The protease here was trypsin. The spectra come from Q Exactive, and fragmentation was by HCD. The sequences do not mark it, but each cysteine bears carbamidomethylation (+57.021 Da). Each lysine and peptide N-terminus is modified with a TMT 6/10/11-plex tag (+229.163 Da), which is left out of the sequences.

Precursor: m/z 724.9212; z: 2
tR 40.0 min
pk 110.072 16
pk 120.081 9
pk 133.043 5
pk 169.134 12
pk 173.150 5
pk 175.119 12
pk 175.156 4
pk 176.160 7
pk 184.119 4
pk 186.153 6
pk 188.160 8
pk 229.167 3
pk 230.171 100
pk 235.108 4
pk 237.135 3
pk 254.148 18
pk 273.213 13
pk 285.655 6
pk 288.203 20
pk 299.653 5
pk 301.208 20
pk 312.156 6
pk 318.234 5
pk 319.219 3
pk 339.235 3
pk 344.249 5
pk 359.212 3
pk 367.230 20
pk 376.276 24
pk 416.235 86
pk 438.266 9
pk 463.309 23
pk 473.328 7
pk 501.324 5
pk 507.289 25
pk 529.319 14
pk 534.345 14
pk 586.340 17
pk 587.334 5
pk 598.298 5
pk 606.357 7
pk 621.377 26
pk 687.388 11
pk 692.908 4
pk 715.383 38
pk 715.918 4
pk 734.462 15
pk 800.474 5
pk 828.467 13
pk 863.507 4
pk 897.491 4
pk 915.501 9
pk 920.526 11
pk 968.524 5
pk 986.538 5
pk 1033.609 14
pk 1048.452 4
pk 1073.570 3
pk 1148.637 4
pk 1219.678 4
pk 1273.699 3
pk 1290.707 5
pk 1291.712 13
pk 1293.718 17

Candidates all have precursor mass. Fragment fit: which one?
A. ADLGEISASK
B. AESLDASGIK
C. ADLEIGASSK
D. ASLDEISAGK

A.

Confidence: 99%
What each peak is: cleaved tag (230.171) | a1+ (273.213) | b1+ (301.208) | y1+ (376.276) | b2+ (416.235) | y2+ (463.309) | a3+ (501.324) | b3+ (529.319) | y3+ (534.345) | b4+ (586.340) | y4+ (621.377) | a5+ (687.388) | b5+ (715.383) | p-H2O++ (715.918) | y5+ (734.462) | a6+ (800.474) | b6+ (828.467) | y6+ (863.507) | b7-H2O+ (897.491) | b7+ (915.501) | y7+ (920.526) | b8-H2O+ (968.524) | b8+ (986.538) | y8+ (1033.609) | b9+ (1073.570) | y9+ (1148.637)